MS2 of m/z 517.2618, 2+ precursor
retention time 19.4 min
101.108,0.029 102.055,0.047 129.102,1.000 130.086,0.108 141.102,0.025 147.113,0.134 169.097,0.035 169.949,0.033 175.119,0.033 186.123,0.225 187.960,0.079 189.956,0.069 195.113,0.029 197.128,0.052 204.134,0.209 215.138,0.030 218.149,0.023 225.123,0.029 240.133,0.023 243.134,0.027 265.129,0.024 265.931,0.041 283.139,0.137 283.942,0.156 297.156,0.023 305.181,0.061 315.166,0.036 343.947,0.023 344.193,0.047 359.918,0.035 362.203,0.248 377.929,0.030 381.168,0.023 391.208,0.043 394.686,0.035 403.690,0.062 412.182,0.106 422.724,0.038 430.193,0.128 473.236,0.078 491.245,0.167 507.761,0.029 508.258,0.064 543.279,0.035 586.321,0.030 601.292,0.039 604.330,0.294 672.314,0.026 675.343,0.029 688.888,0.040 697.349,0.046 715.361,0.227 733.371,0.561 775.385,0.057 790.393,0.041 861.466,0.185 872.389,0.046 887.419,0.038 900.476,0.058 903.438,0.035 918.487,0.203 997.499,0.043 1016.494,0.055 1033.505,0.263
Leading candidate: DGKELEGTGK (99%)
Modifications: none
Intensity explained: 74%
Bond coverage: 9 of 9
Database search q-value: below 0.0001
Protein: Titin (Ttn, A2ASS6)
Organism: Mus musculus
Order taken from the database: none
Fragment annotation: 101.108 is Imm-K | 102.055 is Imm-E | 129.102 is y1-H2O | 130.086 is y1-NH3 | 147.113 is y1 | 186.123 is y2-H2O | 204.134 is y2 | 215.138 is int EL-CO | 225.123 is int EL-H2O | 243.134 is int EL | 283.139 is b3-H2O | 297.156 is int GKE-H2O | 305.181 is y3 | 315.166 is int GKE | 344.193 is y4-H2O | 362.203 is y4 | 412.182 is b4-H2O | 422.724 is y8-NH3(2+) | 430.193 is b4 | 473.236 is y5-H2O | 491.245 is y5 | 508.258 is parent-H2O(2+) | 543.279 is b5 | 586.321 is y6-H2O | 604.330 is y6 | 672.314 is b6 | 715.361 is y7-H2O | 733.371 is y7 | 861.466 is y8 | 900.476 is y9-H2O | 918.487 is y9

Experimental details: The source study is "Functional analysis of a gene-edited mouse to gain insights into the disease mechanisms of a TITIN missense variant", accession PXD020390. Sample source (organism): Mus musculus. The sample: material: heart. The digesting enzyme was trypsin. The instrument in this experiment was Q Exactive.